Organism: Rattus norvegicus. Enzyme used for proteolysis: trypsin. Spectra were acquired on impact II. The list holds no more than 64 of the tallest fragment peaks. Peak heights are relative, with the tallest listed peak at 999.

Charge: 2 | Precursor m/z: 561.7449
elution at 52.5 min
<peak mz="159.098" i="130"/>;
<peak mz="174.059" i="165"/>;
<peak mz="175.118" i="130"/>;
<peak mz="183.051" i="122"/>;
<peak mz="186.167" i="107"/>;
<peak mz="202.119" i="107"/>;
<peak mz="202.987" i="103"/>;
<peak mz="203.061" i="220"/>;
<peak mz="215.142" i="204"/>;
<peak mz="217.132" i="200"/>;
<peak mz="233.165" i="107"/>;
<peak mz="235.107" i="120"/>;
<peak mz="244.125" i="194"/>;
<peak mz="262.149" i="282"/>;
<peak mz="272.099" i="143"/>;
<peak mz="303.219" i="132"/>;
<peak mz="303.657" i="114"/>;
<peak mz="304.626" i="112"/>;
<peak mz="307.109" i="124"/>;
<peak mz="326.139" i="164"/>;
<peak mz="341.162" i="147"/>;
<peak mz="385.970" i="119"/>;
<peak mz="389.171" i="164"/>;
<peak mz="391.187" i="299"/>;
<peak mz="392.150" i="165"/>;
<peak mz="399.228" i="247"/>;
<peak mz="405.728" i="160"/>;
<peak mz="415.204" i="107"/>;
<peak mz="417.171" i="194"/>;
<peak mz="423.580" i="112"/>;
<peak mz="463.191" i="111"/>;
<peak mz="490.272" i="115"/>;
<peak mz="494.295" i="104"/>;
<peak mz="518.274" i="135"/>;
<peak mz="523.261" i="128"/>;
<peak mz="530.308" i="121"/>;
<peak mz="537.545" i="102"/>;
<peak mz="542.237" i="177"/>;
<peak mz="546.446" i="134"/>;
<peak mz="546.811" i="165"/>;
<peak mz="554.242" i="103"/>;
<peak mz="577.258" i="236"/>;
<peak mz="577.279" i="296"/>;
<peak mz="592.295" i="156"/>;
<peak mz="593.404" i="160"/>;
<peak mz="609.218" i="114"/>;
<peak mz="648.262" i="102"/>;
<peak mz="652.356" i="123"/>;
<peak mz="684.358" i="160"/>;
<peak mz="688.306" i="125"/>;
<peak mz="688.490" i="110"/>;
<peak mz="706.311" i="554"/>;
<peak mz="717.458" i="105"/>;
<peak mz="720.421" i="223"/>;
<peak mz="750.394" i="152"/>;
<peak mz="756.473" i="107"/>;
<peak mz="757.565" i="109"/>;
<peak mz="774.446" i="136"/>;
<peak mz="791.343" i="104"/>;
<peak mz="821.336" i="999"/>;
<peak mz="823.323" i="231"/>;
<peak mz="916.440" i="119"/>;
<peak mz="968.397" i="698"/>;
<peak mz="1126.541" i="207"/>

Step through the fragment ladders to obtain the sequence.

The precursor is at m/z 561.7449, its charge is 2+, and its neutral mass is 1121.475 Da.

With water plus a proton (19.018) as the starting point, the y ladder from the C-terminus reads:
y1 175.118: +156.100 = R
y2 262.149: +87.031 = S
y3 391.187: +129.038 = E
y4 577.279: +186.092 = W
y5 706.311: +129.032 = E
y6 821.336: +115.025 = D
y7 968.397: +147.061 = F
Last y ion to whole peptide (MH+): 154.09 = perhaps G + P (order unknown)

Reading, N- to C-terminus: [gap 154.09]FDEWESR (unresolved stretches are given as masses).

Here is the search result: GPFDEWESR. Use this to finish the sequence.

- GP: calculated 154.074, observed 154.09
Its calculated mass is 1121.478 Da, and the precursor gives 1121.475.

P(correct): 0.99
Peak annotations:
* 175.118 = y(1)
* 262.149 = y(2)
* 391.187 = y(3)
* 417.171 = b(4)
* 577.279 = y(4)
* 688.306 = y(5)-H2O
* 706.311 = y(5)
* 821.336 = y(6)
* 968.397 = y(7)